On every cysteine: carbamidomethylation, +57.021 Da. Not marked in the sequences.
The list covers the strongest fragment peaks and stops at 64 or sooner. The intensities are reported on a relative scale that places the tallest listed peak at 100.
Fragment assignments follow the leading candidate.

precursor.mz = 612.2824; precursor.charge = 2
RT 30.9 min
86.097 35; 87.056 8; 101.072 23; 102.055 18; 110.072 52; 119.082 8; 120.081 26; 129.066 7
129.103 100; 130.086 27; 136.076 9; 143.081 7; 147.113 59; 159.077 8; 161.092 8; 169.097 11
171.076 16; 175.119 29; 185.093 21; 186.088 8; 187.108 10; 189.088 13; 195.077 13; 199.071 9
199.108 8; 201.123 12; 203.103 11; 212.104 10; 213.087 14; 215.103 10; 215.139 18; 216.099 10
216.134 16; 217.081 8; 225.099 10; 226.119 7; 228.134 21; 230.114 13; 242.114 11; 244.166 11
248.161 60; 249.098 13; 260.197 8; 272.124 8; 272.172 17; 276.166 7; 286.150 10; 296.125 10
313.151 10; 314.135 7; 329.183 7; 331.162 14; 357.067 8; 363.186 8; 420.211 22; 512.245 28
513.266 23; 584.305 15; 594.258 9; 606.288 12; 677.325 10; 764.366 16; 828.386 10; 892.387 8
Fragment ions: [(147.113, "y1 +K"), (248.161, "y2 +T"), (363.186, "y3 +N(deam)"), (420.211, "y4 +G"), (606.288, "y5 +W"), (677.325, "y6 +A"), (129.103, "y1-H2O"), (130.086, "y1-NH3"), (213.087, "b2-H2O"), (314.135, "b3-H2O"), (102.055, "a1"), (203.103, "a2"), (313.151, "int TTQ-H2O"), (331.162, "int TTQ"), (101.072, "imm(Q)")]
First choice: ETTQSAWGN(deam)TK
Estimated probability: 0.99
Also possible: none close
Elemental formula: C51H78N14O21
Theoretical neutral mass: 1222.5466 Da
Error: +3.0 ppm
Backbone bonds with an ion: 6 of 10
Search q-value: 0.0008
Neutral mass: 1222.550 Da

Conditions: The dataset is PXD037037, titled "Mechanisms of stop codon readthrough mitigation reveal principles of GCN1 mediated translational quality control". Species listed for the study: Caenorhabditis elegans and Homo sapiens. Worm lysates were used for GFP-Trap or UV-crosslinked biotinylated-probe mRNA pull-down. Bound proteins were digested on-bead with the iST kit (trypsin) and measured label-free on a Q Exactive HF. Protease for the digest: trypsin. Instrument used: Q Exactive HF. Fragmentation used: HCD.